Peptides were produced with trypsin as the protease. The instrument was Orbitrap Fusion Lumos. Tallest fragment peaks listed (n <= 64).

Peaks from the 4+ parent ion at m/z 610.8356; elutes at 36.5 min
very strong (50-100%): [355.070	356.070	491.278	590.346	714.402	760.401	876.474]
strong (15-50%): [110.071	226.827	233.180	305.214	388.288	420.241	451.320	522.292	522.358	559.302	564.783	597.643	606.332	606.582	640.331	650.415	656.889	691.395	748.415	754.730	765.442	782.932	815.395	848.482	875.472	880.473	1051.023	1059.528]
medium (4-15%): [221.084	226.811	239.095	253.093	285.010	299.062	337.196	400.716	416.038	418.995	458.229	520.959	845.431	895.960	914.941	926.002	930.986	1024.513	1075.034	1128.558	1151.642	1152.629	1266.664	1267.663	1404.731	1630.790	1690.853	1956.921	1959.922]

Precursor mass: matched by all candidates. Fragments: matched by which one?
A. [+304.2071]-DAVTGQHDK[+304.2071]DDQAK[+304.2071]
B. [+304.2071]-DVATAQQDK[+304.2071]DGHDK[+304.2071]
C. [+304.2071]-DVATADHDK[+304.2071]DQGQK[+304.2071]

Selected: A, [+304.2071]-DAVTGQHDK[+304.2071]DDQAK[+304.2071].

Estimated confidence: almost certain, 99%
Annotated peaks: 451.320 is y1 | 522.358 is y2 | 650.415 is y3 | 765.442 is y4 | 880.473 is y5 | 656.889 is y6^2 | 714.402 is y7^2 | 782.932 is y8^2 | 522.292 is y8^3 | 875.472 is y10^2 | 926.002 is y11^2 | 420.241 is b1 | 491.278 is b2 | 590.346 is b3 | 691.395 is b4 | 748.415 is b5 | 876.474 is b6 | 1128.558 is b8 | 564.783 is b8^2 | 520.959 is b9^3 | 559.302 is b10^3 | 895.960 is b11^2 | 597.643 is b11^3 | 640.331 is b12^3 | 848.482 is a6 | 606.332 is precursor-H2O^4 | 606.582 is precursor-NH3^4 | 253.093 is internal HD | 110.071 is immonium H | 305.214 is whole tag